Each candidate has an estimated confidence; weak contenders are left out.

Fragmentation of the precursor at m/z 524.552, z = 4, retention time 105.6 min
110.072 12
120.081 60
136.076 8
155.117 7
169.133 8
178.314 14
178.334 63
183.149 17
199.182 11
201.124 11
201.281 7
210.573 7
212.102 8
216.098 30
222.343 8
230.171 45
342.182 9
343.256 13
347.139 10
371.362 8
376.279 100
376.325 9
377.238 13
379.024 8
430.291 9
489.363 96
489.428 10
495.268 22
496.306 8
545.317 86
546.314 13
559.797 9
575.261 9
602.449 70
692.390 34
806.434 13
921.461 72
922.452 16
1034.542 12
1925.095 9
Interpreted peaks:
m/z 376.28: y1
m/z 489.36: y2
m/z 602.45: y3
m/z 343.26: b1
m/z 430.29: b2
m/z 545.32: b3
m/z 692.39: b4
m/z 806.43: b5
m/z 921.46: b6
m/z 1034.54: b7
m/z 216.10: TN internal
m/z 347.14: TNM internal
m/z 120.08: imm F
m/z 230.17: whole tag
What it could be:
1. (+229.16)-LSDFNDITNMLLLK(+229.16), 0.99
Elemental formula: C89[13C]8H161N19[15N]2O27S; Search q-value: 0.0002; Protein match: DNA-dependent protein kinase catalytic subunit (PRKDC, P78527); Protein positions: 3656-3669; Organism: Homo sapiens; Neutral mass: 2094.179 Da; Order taken from the database: T8-L11

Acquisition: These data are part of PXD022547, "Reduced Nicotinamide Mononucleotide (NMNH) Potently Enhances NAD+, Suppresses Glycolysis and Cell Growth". The sample was obtained from Homo sapiens. Sample details: material: cultured cells. The digesting enzyme was trypsin. Instrument: Orbitrap Fusion Lumos, HCD.